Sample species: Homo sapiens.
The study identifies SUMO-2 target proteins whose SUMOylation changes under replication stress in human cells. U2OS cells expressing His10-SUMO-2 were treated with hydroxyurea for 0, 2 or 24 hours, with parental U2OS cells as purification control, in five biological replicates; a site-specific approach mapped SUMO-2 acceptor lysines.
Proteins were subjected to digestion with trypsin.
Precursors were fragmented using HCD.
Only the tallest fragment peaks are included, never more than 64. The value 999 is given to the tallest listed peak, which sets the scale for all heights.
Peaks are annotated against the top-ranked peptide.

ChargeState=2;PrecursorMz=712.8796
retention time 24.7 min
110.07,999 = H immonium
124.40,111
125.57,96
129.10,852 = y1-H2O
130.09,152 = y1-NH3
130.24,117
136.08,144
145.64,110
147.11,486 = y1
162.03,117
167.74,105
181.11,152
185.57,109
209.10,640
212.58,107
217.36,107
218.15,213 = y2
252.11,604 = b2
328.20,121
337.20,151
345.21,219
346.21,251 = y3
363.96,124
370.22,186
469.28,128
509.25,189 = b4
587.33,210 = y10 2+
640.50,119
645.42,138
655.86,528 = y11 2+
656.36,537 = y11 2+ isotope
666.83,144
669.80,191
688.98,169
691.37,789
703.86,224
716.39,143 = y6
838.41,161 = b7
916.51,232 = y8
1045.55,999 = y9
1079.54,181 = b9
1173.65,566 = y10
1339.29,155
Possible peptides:
  [Carbamyl]-AHKETVEQLQAK - 0.99
Elemental formula: C60H101N19O21; Explained intensity: 60%; Backbone bonds with an ion: 9 of 11; Protein: Protein FAM76B (FAM76B, Q5HYJ3); Position in protein: 301-312; Precursor neutral mass: 1423.745 Da